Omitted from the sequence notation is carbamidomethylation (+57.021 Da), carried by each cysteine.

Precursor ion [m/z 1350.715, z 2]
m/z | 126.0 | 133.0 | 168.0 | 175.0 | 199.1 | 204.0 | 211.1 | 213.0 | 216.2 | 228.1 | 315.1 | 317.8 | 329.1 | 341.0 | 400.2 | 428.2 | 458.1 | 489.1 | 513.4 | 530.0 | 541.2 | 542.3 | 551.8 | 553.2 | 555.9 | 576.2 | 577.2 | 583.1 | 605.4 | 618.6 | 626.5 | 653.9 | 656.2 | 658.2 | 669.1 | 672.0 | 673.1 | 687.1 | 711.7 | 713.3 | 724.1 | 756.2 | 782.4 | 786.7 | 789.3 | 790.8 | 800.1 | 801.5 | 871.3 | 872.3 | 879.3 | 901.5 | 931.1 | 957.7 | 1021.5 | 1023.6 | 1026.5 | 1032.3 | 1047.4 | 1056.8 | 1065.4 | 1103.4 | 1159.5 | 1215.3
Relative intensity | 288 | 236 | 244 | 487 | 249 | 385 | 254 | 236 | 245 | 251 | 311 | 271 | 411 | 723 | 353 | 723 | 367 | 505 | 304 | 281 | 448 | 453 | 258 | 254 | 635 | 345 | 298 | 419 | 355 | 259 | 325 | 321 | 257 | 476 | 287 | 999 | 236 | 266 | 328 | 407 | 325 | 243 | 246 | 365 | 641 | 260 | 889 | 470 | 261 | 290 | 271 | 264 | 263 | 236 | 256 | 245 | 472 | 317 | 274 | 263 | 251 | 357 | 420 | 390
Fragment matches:
y2	204.0
y5	489.1
y6	576.2
y8	789.3
y12	1159.5
b3	329.1
b4	428.2
b5	541.2
b7-H2O	782.4
b8-H2O	879.3
Plausible peptides: {"LSQVLMQPTAAVGTSGVSALNVSPTSGK": 0.90}
Modifications: none; Elemental formula: C115H198N32O40S; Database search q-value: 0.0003; Protein match: Negative elongation factor A (Nelf-A, Q86NP2); Location: 887-914; Organism: Drosophila melanogaster; Measured neutral mass: 2699.415 Da; Residues whose order the peaks leave open: L1-Q3, M6-G16, V17-L20, N21-V22, P24-S26, G27-K28

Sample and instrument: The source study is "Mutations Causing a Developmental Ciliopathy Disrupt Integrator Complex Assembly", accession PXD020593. Species listed for the study: Drosophila melanogaster and Homo sapiens. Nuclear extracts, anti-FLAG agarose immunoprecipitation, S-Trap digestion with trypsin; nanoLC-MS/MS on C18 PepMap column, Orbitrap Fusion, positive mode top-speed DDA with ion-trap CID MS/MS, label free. Digestion of the proteins employed trypsin. Recorded on Orbitrap Fusion. MS2 resolution: low (0.5 m/z tolerance).